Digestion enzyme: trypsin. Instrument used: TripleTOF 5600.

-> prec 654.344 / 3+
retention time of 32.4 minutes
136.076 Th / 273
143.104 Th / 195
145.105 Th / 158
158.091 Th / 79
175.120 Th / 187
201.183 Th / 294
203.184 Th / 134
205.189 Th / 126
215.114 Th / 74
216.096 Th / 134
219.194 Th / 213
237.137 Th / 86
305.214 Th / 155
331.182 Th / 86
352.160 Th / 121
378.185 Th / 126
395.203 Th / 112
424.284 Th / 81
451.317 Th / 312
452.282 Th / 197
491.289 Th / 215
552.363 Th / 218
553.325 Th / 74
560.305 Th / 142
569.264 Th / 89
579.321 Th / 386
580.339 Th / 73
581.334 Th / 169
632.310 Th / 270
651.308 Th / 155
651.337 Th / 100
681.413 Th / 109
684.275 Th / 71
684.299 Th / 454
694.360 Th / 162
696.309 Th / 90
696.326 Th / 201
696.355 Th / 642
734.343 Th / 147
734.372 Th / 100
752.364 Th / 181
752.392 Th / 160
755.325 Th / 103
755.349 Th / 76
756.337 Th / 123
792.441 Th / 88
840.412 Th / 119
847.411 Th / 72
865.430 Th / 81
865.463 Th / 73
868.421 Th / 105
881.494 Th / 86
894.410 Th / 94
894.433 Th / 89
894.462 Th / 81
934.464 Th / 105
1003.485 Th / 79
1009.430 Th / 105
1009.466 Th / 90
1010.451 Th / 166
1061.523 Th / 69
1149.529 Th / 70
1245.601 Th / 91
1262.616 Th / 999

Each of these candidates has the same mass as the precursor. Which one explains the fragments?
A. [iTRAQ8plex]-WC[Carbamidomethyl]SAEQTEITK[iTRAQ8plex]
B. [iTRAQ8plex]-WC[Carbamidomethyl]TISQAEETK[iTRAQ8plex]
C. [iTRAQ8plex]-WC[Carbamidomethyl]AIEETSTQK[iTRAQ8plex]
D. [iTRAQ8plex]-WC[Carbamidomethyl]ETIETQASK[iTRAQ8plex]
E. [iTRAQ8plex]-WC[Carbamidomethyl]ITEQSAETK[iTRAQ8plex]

Best fit: B
Per candidate, the matched b and y ions number 3 for A, 7 for B, 2 for C, 2 for D and 5 for E.

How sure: confident
Fragment ions: y1 = 451.32, y2 = 552.36, y3 = 681.41, y5 = 881.49, b1 = 491.29, b3 = 752.36, b4 = 865.46, y4-H2O = 792.44, b3-H2O = 734.37, b5-H2O = 934.46, b8-H2O = 1262.62, tag ion = 305.21